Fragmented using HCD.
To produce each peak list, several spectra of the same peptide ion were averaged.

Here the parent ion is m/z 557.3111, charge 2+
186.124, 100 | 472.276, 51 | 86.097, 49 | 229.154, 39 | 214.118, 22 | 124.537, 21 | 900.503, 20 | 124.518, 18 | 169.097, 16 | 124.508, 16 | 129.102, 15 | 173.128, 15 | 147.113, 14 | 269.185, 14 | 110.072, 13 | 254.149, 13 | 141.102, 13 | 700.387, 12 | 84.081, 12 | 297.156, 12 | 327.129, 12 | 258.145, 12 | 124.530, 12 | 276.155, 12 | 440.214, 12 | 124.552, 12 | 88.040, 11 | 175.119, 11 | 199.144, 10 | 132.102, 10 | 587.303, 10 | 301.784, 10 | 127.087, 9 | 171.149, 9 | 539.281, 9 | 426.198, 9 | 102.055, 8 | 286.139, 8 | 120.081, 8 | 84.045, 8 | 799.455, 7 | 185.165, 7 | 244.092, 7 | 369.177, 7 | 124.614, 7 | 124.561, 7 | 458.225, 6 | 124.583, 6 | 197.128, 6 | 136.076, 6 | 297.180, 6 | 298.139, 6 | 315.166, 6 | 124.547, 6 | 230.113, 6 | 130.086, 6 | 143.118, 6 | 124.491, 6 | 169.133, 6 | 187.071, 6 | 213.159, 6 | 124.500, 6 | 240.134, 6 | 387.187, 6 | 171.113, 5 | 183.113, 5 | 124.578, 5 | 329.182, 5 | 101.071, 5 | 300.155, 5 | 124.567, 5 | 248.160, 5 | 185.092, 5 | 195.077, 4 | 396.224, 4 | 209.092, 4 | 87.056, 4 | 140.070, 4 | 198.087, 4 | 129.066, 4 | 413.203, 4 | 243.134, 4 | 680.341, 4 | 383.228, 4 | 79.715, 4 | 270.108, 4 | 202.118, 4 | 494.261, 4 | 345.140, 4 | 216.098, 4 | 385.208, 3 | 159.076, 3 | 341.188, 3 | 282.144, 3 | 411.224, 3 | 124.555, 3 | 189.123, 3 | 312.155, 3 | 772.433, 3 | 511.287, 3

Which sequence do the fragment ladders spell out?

Neutral precursor mass: 1112.608 Da, from m/z 557.3111 at charge 2+.

y-ion series, C-terminus onward, starting at 19.018 (water plus a proton):
y1 147.113: +128.095 = K
y2 276.155: +129.042 = E
y4 472.276: +196.121 = a gap that could be P + V
y5 587.303: +115.027 = D
y6 700.387: +113.084 = L/I
y7 799.455: +99.068 = V
y8 900.503: +101.048 = T
Step from the final y ion to the whole peptide (MH+): 213.11 = a gap that could be G + R, or N + V

b ladder, starting at 1.007 for a proton, read from the N-terminus:
b2 214.118: +213.111 = a gap that could be G + R, or N + V
b3 315.166: +101.048 = T

From these steps alone: [213.111]TVLD[196.121]EK. L stands for leucine or isoleucine, which have the same mass.

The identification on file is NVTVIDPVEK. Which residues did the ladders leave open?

Gap 213.111 -> NV (213.111)
Gap 196.121 -> PV (196.121)
Peptide mass: 1112.608 Da (calculated).

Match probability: 99%
Labelled peaks:
- 84.045: imm E-H2O
- 84.081: imm K-NH3
- 86.097: imm L/I
- 87.056: a1
- 88.040: imm D
- 102.055: imm E
- 129.102: y1-H2O
- 130.086: y1-NH3
- 147.113: y1
- 186.124: a2
- 214.118: b2
- 258.145: y2-H2O
- 276.155: y2
- 297.156: b3-H2O
- 298.139: b3-NH3
- 312.155: internal DPV
- 315.166: b3
- 396.224: b4-H2O
- 472.276: y4
- 587.303: y5
- 700.387: y6
- 799.455: y7
- 900.503: y8